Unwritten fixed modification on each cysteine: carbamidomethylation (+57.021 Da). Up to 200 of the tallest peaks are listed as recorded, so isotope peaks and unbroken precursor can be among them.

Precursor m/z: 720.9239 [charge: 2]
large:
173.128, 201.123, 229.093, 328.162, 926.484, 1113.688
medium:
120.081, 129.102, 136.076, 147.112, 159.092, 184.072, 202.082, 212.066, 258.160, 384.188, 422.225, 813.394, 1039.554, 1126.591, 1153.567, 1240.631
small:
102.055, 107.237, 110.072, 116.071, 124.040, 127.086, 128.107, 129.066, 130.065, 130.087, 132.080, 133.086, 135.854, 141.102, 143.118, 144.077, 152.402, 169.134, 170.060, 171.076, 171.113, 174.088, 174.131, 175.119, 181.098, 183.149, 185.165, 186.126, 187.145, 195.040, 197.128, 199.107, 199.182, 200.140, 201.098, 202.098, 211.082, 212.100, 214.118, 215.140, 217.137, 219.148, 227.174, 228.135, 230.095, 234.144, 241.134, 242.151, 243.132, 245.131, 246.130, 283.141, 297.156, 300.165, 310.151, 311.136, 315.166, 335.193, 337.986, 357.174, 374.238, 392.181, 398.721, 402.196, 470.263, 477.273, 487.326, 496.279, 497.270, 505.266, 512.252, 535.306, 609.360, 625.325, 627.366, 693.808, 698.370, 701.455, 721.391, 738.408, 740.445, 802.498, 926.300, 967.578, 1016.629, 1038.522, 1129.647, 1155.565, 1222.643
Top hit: NNVPTLTTLLNIK
P(correct): 99%
Formula: C64H113N17O20
Error: -1.1 ppm
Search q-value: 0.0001
Organism: Danio rerio
Residues whose order the peaks leave open: T5-L6, T8-L9, N11-I12
Fragment ions: y1-H2O 129.102; y1-NH3 130.087; y1 147.112; a2 201.098; b2-H2O 211.082; b2-NH3 212.066; b2 229.093; b2 isotope 230.095; a3 300.165; b3-H2O 310.151; b3-NH3 311.136; b3 328.162; y3 374.238; y4 487.326; y6 701.455; y7 802.498; y9 1016.629; y10 1113.688

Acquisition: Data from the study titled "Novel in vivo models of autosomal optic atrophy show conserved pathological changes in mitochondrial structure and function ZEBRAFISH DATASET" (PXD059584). Taxon: Danio rerio. Sample details: material: larval heads. The proteins had been digested by trypsin. MS/MS acquired on Q Exactive. The peak lists were processed by MaxQuant, which moves fragments of known charge to their 1+ m/z.